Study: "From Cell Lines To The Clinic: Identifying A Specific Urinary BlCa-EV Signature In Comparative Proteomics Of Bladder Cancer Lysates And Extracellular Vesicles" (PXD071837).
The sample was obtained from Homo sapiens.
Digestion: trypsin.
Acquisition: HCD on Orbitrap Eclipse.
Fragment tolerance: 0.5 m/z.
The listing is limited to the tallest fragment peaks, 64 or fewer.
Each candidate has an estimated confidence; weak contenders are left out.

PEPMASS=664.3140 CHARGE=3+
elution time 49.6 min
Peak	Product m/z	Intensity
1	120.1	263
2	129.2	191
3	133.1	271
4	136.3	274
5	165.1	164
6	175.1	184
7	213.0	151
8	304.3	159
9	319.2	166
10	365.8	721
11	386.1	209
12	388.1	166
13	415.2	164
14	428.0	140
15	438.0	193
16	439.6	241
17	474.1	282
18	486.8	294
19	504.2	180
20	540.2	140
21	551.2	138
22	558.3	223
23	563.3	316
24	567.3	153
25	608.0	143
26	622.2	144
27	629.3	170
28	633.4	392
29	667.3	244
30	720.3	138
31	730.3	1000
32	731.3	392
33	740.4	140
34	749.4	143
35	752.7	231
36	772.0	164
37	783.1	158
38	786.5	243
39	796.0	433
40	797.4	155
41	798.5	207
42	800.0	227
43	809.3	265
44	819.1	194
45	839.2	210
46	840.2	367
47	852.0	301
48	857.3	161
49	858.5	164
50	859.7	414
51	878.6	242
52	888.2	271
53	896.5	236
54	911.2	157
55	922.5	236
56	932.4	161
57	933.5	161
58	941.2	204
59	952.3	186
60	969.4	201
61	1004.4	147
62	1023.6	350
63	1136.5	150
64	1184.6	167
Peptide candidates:
#1 EEIKEEVFQEPAEEER [highly likely]
Molecular formula: C85H131N21O34 | Error: +1.7 ppm | Matched intensity: 29% | Bond coverage: 8 of 15 | Residues the ladder does not order: E1-E5, E6-V7, A12-E14
Matched peaks: immonium F at 120.1, y1 at 175.1, y2 at 304.3, y6(2+) at 365.8, y3-H2O at 415.2, b5 at 629.3, y5 at 633.4, y6 at 730.3, y6 M+1 at 731.3, b6-H2O at 740.4, b7 at 857.3, y7 at 859.7, b8 at 1004.4